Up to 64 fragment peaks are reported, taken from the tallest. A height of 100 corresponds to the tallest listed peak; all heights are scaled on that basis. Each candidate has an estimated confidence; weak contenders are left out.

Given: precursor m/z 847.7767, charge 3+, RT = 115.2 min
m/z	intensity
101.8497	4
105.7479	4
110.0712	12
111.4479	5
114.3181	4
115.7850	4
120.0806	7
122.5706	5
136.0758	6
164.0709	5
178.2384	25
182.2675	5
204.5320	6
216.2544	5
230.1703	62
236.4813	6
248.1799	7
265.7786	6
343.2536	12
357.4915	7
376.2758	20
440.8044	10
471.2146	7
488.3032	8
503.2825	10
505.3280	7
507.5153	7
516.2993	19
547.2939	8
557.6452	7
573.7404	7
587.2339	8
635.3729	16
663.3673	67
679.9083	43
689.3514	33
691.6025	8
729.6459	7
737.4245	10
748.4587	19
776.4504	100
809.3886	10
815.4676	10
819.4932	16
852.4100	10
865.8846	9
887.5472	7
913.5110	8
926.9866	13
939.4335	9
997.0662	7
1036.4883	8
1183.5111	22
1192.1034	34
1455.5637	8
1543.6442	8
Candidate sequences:
- [TMT6plex]-LC[Carbamidomethyl]ADYSEN[Deamidated]TFTEFK[TMT6plex]K[TMT6plex], probability 0.99
Precursor error: +0.2 ppm
Matched intensity: 35%
Bond coverage: 10 of 14
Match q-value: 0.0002
From protein: Vitamin D-binding protein (GC, A0ABI7XRM3)
Protein's organism: Felis catus
Neutral mass: 2540.308 Da
Residues the ladder does not order: A3-D4, T9-T11, F13-K14
Matched peaks: 376.2758 (y1), 440.8044 (y3 2+), 505.3280 (y4 2+), 679.9083 (y7 2+), 737.4245 (y8 2+), 926.9866 (y11 2+), 343.2536 (b1), 503.2825 (b2), 689.3514 (b4), 852.4100 (b5), 939.4335 (b6), 1183.5111 (b8), 120.0806 (Imm-F), 136.0758 (Imm-Y), 230.1703 (intact tag)

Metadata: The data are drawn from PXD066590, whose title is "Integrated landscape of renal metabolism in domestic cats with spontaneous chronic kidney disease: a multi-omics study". The sample analysed here came from Felis catus. Experimental condition: material: kidney medulla. The digesting enzyme was trypsin. Run on Orbitrap Fusion Lumos.